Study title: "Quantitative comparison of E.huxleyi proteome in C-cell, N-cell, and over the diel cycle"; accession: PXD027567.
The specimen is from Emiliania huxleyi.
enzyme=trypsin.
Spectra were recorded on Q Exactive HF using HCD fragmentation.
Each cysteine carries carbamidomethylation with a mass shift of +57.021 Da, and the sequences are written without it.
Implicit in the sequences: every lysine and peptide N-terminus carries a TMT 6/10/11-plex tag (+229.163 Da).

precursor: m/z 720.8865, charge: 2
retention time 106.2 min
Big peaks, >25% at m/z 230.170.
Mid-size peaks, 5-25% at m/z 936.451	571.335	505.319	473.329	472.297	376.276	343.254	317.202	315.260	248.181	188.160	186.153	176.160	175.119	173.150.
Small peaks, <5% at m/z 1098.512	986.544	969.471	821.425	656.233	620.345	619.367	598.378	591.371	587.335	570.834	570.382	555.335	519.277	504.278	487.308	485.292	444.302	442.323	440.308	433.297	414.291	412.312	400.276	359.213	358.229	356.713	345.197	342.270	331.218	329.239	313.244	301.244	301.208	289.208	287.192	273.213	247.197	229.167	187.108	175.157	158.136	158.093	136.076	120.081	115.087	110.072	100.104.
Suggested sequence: IEFSDDEK (99%)
Formula: C58[13C]8H103N11[15N]2O22
Calculated monoisotopic mass: 1439.7550 Da
Bond coverage: 6 of 7
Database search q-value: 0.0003
Order not shown by the fragments: S4-D5
Annotation: tag ion 230.170 | y1 376.276 | b1 343.254 | a1 315.260 | y2 505.319 | b2 472.297 | b6 936.451 | y3 620.345 | a2 444.302 | b5 821.425 | y2-H2O 487.308 | imm(F) 120.081 | b3 619.367 | y6 969.471 | a3 591.371 | y7 1098.512